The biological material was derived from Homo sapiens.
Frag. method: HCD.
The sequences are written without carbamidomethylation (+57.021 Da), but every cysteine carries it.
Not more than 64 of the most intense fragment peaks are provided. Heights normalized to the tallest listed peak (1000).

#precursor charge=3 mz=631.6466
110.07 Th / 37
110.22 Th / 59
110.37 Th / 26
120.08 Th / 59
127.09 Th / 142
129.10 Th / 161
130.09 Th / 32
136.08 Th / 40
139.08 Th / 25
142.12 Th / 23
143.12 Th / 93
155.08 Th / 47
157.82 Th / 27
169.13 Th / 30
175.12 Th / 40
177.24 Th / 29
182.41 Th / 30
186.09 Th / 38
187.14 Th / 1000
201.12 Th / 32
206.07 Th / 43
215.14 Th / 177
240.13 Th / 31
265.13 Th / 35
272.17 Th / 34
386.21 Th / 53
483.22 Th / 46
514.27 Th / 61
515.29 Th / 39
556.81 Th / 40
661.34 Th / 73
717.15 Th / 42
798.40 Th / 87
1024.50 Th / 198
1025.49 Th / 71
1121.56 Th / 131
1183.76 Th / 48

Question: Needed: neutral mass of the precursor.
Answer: First m/z − 1.00728, then × 3: 1891.918 Da.

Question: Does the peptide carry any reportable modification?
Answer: No.

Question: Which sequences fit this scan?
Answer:
1. TLGQDSLGPPEHFQGGPR - 99%

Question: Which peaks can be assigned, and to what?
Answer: imm(H) at 110.07; imm(F) at 120.08; GP-28 internal at 127.09; GP internal at 155.08; y_1 at 175.12; GQ internal at 186.09; a_2 at 187.14; SL internal at 201.12; b_2 at 215.14; y_2 at 272.17; y_4 at 386.21; y_5 at 514.27; y_6 at 661.34; y_7 at 798.40; y_9 at 1024.50; y_10 at 1121.56

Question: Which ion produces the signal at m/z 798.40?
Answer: That peak, m/z 798.40, is y_7: the last 7 residues (HFQGGPR), charge 1+.